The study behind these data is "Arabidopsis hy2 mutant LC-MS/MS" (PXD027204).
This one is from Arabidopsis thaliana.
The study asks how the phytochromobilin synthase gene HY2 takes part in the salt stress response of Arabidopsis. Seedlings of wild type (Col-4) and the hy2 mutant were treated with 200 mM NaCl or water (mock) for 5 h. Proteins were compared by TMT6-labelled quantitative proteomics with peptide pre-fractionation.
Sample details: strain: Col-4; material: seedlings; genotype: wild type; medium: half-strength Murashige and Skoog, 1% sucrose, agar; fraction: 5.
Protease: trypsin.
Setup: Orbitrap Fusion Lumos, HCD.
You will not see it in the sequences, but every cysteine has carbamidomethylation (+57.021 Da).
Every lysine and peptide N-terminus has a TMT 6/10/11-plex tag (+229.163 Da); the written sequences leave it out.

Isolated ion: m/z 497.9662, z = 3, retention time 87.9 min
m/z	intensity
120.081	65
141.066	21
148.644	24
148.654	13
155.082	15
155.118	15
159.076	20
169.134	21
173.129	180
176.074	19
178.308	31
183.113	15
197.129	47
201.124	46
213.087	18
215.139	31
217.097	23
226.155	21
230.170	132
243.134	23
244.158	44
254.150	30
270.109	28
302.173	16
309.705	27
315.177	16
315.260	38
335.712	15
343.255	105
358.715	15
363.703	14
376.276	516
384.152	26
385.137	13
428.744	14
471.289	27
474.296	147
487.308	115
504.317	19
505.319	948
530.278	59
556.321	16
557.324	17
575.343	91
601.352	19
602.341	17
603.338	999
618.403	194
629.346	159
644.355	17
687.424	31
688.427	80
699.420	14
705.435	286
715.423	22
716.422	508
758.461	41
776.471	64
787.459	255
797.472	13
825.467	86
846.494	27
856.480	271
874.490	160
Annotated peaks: [(376.276, "y1"), (505.319, "y2"), (618.403, "y3"), (309.705, "y3 2+"), (705.435, "y4"), (776.471, "y5"), (343.255, "b1"), (474.296, "b2"), (603.338, "b3"), (716.422, "b4"), (787.459, "b5"), (874.490, "b6"), (487.308, "y2-H2O"), (244.158, "y2-H2O 2+"), (687.424, "y4-H2O"), (758.461, "y5-H2O"), (856.480, "b6-H2O"), (315.260, "a1"), (575.343, "a3"), (688.427, "a4"), (846.494, "a6"), (141.066, "internal-AS-H2O"), (159.076, "internal-AS"), (173.129, "internal-SL-CO"), (183.113, "internal-SL-H2O"), (201.124, "internal-SL"), (215.139, "internal-EI-CO"), (243.134, "internal-EI"), (230.170, "cleaved tag")]
Top candidate: IMEIASLEK, very high, 99%
Formula: C61[13C]8H120N12[15N]2O19S | Cleavages seen: 8 of 8 | Residues whose order the peaks leave open: none